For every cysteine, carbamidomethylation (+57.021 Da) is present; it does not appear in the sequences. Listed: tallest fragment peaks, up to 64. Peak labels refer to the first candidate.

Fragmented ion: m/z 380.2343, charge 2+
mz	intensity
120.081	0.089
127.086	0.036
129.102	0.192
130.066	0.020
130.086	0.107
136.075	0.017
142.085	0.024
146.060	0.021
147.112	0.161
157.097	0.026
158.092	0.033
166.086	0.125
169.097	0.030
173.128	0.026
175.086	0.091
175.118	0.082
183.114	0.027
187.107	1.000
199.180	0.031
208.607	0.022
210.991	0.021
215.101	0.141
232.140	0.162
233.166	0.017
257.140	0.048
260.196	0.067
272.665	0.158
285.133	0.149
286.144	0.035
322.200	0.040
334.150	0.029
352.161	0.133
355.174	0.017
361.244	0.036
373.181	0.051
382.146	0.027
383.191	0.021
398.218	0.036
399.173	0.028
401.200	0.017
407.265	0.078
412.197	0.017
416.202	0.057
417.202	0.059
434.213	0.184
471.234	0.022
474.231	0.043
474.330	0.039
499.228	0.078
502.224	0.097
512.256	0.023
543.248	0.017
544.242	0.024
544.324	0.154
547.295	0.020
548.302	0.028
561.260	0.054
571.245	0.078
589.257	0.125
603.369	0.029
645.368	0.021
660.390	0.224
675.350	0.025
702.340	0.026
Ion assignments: y6 = 660.390, a2 = 129.102, y1 = 147.112, y1-NH3 = 130.086, y2 = 260.196, y4 = 474.330, y3 = 361.244, y5 = 603.369, b2 = 157.097
Proposed peptide: VGEITLK - high
Molecular formula: C34H62N8O11
Calculated monoisotopic mass: 758.4538 Da
Cleavages seen: 6 of 6
Neutral mass: 758.454 Da
Specificity: one end was not made by the enzyme
Residues whose order the peaks leave open: none

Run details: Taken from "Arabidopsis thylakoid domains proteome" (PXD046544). Derived from Arabidopsis thaliana. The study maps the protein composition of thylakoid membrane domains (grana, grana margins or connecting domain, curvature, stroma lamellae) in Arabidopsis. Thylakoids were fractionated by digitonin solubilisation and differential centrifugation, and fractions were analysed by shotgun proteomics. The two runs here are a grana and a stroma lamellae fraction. The sample: strain: Col-0; genotype: wild type; material: thylakoid grana fraction. Digestion enzyme: trypsin. Fragmentation: HCD; instrument: Q Exactive.